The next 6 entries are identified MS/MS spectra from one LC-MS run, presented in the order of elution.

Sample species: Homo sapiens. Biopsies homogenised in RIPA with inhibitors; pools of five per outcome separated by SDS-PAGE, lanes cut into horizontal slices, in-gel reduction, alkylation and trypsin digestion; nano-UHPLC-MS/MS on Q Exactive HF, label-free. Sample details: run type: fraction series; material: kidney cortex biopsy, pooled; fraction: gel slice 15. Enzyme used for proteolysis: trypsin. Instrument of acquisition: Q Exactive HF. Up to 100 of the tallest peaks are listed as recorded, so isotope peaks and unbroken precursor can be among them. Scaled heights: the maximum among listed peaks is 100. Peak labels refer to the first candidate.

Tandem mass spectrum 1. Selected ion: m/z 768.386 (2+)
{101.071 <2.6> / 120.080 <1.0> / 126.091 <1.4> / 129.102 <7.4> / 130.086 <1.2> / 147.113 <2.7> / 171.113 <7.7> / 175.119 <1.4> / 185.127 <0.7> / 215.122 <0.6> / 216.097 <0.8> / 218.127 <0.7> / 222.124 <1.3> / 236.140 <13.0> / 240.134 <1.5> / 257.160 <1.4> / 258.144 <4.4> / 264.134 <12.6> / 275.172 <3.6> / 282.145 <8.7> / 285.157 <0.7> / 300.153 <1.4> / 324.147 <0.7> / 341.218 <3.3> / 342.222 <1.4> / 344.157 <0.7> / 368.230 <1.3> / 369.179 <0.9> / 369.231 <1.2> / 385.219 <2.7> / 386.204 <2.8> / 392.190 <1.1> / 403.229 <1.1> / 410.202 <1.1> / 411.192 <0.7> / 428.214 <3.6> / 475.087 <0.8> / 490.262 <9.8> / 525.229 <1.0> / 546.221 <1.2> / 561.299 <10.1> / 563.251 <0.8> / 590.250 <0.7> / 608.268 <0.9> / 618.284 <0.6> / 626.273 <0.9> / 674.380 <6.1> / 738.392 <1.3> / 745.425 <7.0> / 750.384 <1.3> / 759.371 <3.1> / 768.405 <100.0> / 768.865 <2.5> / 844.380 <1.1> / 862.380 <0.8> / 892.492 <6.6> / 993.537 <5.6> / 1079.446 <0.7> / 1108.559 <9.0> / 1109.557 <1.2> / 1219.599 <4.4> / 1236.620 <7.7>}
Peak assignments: 101.071 [immonium Q], 120.080 [immonium F], 129.102 [y1-H2O], 130.086 [y1-NH3], 147.113 [y1], 185.127 [AL internal], 216.097 [SQ internal], 257.160 [y2-H2O], 258.144 [y2-NH3], 275.172 [y2], 282.145 [b2-H2O], 300.153 [b2], 344.157 [SQQ internal], 385.219 [y3-H2O], 386.204 [y3-NH3], 403.229 [y3], 410.202 [b3-H2O], 411.192 [b3-NH3], 428.214 [b3], 490.262 [y4], 525.229 [b4-H2O], 561.299 [y5], 626.273 [b5-H2O], 674.380 [y6], 745.425 [y7], 844.380 [b7-H2O], 892.492 [y8], 993.537 [y9], 1108.559 [y10], 1109.557 [y10 isotope], 1219.599 [y11-NH3], 1236.620 [y11]
Rank 1: (ac)-EKQDTFALASQQK
Conf.: 0.85
Close rivals: none
Modified residues: acetylation on the N-terminus
Chemical formula: C66H106N18O24
Explained intensity: 42%
Order not shown by the fragments: E1-K2

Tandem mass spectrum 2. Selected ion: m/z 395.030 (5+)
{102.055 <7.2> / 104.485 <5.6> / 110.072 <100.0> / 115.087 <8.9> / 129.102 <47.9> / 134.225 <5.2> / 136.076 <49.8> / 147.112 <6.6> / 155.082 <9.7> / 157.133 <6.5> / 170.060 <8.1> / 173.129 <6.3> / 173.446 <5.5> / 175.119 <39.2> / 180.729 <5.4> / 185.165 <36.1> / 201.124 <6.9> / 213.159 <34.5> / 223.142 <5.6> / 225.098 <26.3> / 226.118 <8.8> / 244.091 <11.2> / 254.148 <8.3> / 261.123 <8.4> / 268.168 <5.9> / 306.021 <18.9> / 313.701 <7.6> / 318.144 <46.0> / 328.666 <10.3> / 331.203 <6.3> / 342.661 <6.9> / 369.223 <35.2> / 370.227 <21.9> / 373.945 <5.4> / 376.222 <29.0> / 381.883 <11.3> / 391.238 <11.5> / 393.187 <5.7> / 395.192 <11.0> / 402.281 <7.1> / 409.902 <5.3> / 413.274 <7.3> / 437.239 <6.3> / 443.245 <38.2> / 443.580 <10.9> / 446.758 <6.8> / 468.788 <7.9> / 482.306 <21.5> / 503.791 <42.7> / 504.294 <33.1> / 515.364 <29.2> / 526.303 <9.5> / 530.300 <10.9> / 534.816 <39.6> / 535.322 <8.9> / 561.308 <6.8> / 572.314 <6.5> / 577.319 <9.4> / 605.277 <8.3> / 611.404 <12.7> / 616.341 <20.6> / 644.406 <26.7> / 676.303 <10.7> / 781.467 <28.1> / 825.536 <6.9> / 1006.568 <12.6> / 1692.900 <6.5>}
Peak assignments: 102.055 [immonium E], 110.072 [immonium H], 136.076 [immonium Y], 155.082 [PG internal], 175.119 [y1], 185.165 [a2], 213.159 [b2], 225.098 [SH internal], 226.118 [PQ internal], 261.123 [YP internal], 313.701 [y5-H2O(2+)], 318.144 [YPG internal], 376.222 [b3], 381.883 [y9(3+)], 391.238 [y6(2+)], 402.281 [y3], 443.245 [y11(3+)], 443.580 [y11(3+) isotope], 503.791 [y8(2+)], 504.294 [y8(2+) isotope], 515.364 [y4], 530.300 [b5], 644.406 [y5], 781.467 [y6], 1006.568 [y8]
Rank 1: VIYPGLPSHPQHELVKR isolated at M+1
Conf.: 0.99
Close rivals: none
Modified residues: none
Chemical formula: C91H144N26O23
Explained intensity: 59%
Order not shown by the fragments: V1-I2, P4-G5, P7-S8, P10-Q11, V15-K16

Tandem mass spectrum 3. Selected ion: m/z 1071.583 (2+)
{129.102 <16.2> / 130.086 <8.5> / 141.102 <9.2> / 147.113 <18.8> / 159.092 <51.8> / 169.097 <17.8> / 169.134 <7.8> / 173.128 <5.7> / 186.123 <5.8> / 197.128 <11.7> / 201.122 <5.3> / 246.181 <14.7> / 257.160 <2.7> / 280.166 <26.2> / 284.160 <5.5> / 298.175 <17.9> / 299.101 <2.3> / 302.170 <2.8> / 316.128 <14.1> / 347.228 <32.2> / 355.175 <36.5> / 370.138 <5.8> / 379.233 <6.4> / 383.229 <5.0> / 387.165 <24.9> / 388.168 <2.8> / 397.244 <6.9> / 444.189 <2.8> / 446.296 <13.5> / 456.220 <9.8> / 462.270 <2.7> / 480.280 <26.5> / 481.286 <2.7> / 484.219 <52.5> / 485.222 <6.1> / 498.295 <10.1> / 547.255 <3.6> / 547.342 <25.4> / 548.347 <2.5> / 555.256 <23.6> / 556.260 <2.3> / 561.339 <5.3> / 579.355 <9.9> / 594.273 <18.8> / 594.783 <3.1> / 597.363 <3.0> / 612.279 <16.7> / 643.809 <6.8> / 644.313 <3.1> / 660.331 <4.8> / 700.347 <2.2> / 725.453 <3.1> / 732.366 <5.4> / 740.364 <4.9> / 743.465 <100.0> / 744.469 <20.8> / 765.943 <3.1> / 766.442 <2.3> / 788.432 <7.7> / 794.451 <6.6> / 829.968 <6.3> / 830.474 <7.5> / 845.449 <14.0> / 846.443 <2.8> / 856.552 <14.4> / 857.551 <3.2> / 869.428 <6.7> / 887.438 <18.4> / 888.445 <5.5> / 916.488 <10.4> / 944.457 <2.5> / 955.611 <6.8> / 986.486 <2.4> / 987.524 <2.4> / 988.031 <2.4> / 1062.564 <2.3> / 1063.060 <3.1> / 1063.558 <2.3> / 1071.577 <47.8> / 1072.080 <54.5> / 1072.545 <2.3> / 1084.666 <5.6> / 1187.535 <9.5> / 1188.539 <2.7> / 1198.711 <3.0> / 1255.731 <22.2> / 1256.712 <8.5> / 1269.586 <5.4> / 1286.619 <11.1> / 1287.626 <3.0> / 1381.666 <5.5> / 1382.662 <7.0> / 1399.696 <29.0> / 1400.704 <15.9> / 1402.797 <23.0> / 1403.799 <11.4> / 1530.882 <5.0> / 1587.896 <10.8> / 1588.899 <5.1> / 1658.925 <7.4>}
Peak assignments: 129.102 [y1-H2O], 130.086 [y1-NH3], 141.102 [a2], 147.113 [y1], 159.092 [immonium W], 169.097 [b2], 169.134 [PV-CO internal], 173.128 [VT-CO internal], 186.123 [GK internal], 197.128 [PV internal], 201.122 [VT internal], 246.181 [y2], 257.160 [AGK internal], 280.166 [PVT-H2O internal], 284.160 [TVT-H2O internal], 298.175 [PVT internal], 302.170 [TVT internal], 316.128 [WE internal], 347.228 [y3], 355.175 [b3], 387.165 [AWE internal], 388.168 [AWE internal isotope], 397.244 [PVTV internal], 444.189 [WEAG internal], 446.296 [y4], 456.220 [a4], 484.219 [b4], 485.222 [b4 isotope], 547.342 [y5], 548.347 [y5 isotope], 555.256 [b5], 556.260 [b5 isotope], 594.273 [b11(2+)], 597.363 [PVTVTV internal], 612.279 [b6], 643.809 [b12(2+)], 644.313 [b12(2+) isotope], 700.347 [b13(2+)], 725.453 [y7-H2O], 740.364 [b7], 743.465 [y7], 744.469 [y7 isotope], 765.943 [y14(2+)], 766.442 [y14(2+) isotope], 794.451 [y15(2+)], 829.968 [y16(2+)], 830.474 [y16(2+) isotope], 856.552 [y8], 857.551 [y8 isotope], 869.428 [b8-H2O], 887.438 [b8], 888.445 [b8 isotope], 944.457 [b9], 955.611 [y9], 987.524 [y18(2+)], 988.031 [y18(2+) isotope], 1062.564 [parent-H2O(2+)], 1063.060 [parent-H2O(2+) isotope], 1063.558 [parent-H2O(2+) 2nd isotope], 1071.577 [parent(2+)], 1072.080 [parent(2+) isotope], 1084.666 [y10], 1187.535 [b11], 1188.539 [b11 isotope], 1198.711 [y11], 1255.731 [y12], 1269.586 [b12-NH3], 1286.619 [b12], 1287.626 [b12 isotope], 1381.666 [b13-H2O], 1382.662 [b13-NH3], 1399.696 [b13], 1400.704 [b13 isotope], 1402.797 [y13], 1403.799 [y13 isotope], 1530.882 [y14], 1587.896 [y15], 1588.899 [y15 isotope], 1658.925 [y16]
Rank 1: (+26)-AAWEAGKFGNEVIPVTVTVK
Conf.: 0.85
Close rivals: none
Modified residues: an acetaldehyde adduct on the N-terminus
Explained intensity: 88%
Order not shown by the fragments: A1-A2, P14-V15

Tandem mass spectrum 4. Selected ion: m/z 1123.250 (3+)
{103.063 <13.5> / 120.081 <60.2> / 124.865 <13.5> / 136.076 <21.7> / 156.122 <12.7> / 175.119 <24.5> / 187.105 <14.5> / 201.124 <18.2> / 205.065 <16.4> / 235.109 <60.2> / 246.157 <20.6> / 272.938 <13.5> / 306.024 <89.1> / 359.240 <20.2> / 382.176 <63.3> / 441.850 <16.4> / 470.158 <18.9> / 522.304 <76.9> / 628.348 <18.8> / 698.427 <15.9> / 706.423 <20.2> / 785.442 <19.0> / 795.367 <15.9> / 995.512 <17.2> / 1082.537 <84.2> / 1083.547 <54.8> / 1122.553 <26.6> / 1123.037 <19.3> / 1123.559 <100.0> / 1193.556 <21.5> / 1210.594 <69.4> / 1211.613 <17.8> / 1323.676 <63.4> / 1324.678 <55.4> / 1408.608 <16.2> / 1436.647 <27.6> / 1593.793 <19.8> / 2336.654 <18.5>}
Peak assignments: 136.076 [immonium Y], 175.119 [y1], 187.105 [VS internal], 201.124 [LS internal], 205.065 [M(ox)G internal], 246.157 [y2], 359.240 [y3], 522.304 [y4], 698.427 [b8], 706.423 [y6], 785.442 [b9], 995.512 [y9], 1082.537 [y10], 1083.547 [y10 isotope], 1193.556 [y11-NH3], 1210.594 [y11], 1323.676 [y12], 1324.678 [y12 isotope], 1593.793 [y15]
Rank 1: AALSAGKVSPETVDSVIM(ox)GNVLQSSSDAIYLAR isolated at M+2
Conf.: 0.85
Close rivals: none
Modified residues: oxidation on M18
Chemical formula: C144H241N39O51S
Explained intensity: 51%
Order not shown by the fragments: A1-V8, P10-M18, G19-V21, S25-D27, A28-I29

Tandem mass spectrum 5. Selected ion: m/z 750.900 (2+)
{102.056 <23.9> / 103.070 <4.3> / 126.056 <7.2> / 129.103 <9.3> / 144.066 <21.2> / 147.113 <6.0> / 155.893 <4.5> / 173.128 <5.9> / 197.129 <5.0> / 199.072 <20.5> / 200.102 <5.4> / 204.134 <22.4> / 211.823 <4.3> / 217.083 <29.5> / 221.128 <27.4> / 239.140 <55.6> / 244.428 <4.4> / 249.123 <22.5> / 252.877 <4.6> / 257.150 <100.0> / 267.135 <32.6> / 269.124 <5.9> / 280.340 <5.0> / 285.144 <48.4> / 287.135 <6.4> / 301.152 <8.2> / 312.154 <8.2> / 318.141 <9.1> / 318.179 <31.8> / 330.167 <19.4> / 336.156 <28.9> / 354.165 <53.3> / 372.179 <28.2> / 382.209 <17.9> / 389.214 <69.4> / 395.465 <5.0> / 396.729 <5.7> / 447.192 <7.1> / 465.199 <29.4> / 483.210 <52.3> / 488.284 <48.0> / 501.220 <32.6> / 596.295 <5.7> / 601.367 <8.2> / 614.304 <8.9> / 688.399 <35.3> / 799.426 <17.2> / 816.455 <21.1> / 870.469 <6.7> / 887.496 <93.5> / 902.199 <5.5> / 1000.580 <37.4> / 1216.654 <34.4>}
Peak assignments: 102.056 [immonium E], 129.103 [y1-H2O], 144.066 [a1], 147.113 [y1], 199.072 [SE-H2O internal], 200.102 [AQ internal], 204.134 [y2], 217.083 [SE internal], 257.150 [a2], 267.135 [b2-H2O], 269.124 [AQS-H2O internal], 285.144 [b2], 287.135 [AQS internal], 301.152 [y3-NH3], 312.154 [LSE-H2O internal], 318.179 [y3], 330.167 [LSE internal], 354.165 [b3-H2O], 372.179 [b3], 389.214 [y4], 483.210 [b4-H2O], 488.284 [y5], 501.220 [b4], 596.295 [b5-H2O], 601.367 [y6], 614.304 [b5], 688.399 [y7], 799.426 [y8-NH3], 816.455 [y8], 870.469 [y9-NH3], 887.496 [y9], 1000.580 [y10], 1216.654 [y12]
Rank 1: (ac)-ELSEIAQSIVANGK
Conf.: 0.85
Close rivals: none
Modified residues: acetylation on the N-terminus
Chemical formula: C64H109N17O24
Explained intensity: 79%
Order not shown by the fragments: E1-L2

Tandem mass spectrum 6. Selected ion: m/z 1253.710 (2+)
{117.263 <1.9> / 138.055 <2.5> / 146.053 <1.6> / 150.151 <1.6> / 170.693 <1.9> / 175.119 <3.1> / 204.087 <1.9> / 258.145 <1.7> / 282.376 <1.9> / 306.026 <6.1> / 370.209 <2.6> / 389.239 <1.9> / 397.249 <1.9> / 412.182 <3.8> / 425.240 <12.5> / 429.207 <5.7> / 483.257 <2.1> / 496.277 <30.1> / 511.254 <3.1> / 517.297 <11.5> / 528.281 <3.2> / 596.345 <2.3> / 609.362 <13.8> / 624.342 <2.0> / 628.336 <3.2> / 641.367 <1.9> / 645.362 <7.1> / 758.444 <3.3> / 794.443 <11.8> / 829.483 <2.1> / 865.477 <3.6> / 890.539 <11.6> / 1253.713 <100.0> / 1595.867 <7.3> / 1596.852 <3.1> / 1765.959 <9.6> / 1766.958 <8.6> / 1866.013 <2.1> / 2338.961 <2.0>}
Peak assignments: 175.119 [y1], 258.145 [LGS internal], 412.182 [b5-NH3], 429.207 [b5], 511.254 [b6-NH3], 528.281 [b6], 624.342 [b7-NH3], 641.367 [b7], 890.539 [y8], 1595.867 [y15], 1765.959 [y17], 1766.958 [y17 isotope]
Rank 1: SGGNLVLVGLGSEMTTVPLLHAAIR isolated at M+1
Conf.: 0.90
Close rivals: none
Modified residues: none
Chemical formula: C110H189N31O33S
Explained intensity: 21%
Order not shown by the fragments: S1-L5, G9-L10, G11-V17, P18-I24